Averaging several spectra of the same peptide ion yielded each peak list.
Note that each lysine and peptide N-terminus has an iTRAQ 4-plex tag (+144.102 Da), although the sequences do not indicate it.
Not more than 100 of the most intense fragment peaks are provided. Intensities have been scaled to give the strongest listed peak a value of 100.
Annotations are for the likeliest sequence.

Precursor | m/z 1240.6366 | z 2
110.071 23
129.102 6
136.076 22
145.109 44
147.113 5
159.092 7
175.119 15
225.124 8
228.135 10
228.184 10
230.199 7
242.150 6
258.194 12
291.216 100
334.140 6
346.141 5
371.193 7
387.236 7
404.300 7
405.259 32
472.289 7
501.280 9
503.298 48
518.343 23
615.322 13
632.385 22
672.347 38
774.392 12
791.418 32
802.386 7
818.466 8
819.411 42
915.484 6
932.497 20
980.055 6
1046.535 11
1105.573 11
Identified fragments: y1 291.216; tag ion 145.109; b6 819.411; b5 672.347; y2 405.259; a6 791.418; y3 518.343; y4 632.385; b7 932.497; b4 615.322; b1 258.194; b8 1046.535; y8 1105.573; int(IN) 228.135; b3 501.280; y5 818.466; b6-NH3 802.386; W immonium 159.092; a1 230.199; b2 387.236
Best hit: LENNGFINLSEGETWNLNK
Reliability: 99%
Calculated monoisotopic mass: 2479.2587 Da | Cleavages seen: 14 of 18 | Source protein: Aspartyl aminopeptidase (M18AAP, Q8I2J3) | Protein positions: 33-51 | Organism: Plasmodium falciparum

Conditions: Biological source: Plasmodium falciparum. How were the ions fragmented? By HCD.